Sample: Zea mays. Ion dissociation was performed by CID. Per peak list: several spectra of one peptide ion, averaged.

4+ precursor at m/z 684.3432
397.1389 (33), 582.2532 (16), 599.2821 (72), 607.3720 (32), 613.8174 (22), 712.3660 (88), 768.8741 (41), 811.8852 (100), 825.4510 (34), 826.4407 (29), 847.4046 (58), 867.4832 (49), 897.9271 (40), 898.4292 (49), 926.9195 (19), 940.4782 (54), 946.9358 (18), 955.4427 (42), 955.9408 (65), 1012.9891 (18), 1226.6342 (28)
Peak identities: 811.8852 is y14(2+); 712.3660 is b6; 599.2821 is b5; 955.9408 is y17(2+) iso1; 847.4046 is y15(2+); 940.4782 is b8; 898.4292 is y16(2+) iso1; 867.4832 is y7; 955.4427 is y17(2+); 897.9271 is y16(2+); 825.4510 is b7; 397.1389 is int SGDH; 607.3720 is y5; 826.4407 is b7 iso1; 1226.6342 is y10; 613.8174 is y10(2+); 946.9358 is y17-NH3(2+); 582.2532 is b5-NH3
Best candidate: NSLHFIIDTASGDHPFDPYFSLLK, 0.90
Chemical formula: C128H184N30O37; Explained intensity: 91%; Bond coverage: 9 of 23